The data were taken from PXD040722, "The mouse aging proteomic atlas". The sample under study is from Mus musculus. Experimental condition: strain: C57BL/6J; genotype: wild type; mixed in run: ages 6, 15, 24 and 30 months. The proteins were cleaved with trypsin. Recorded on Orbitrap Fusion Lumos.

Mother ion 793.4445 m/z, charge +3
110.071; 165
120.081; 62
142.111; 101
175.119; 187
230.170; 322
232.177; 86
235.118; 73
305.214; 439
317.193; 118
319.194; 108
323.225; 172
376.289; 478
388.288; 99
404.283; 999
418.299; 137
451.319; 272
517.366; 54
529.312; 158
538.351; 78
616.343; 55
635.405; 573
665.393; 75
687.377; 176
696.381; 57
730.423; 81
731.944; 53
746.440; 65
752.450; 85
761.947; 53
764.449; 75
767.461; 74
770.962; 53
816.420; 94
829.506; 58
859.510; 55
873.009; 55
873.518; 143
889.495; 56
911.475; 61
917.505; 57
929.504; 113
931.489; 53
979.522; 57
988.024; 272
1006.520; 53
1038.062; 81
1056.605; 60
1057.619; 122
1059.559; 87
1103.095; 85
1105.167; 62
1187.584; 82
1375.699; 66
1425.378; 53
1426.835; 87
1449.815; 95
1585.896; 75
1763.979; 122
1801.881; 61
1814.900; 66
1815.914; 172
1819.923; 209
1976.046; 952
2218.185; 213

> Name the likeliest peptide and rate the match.
(tmtpro)-VPNSGK(tmtpro)EEIEAAVEAAR, probability 99%

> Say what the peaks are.
404.28 b1+, 376.29 a1+, 305.21 tag ion, 988.02 y16++, 175.12 y1+, 687.38 y7+, 317.19 y3+, 929.50 y9+, 1449.82 b8+, 816.42 y8+, 1187.58 y11+, 917.51 b12++, 616.34 y6+

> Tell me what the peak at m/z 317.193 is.
m/z 317.193 corresponds to y3+, i.e. the last 3 residues (AAR), charge 1+.

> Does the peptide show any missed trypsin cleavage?
After K6; 1 in total.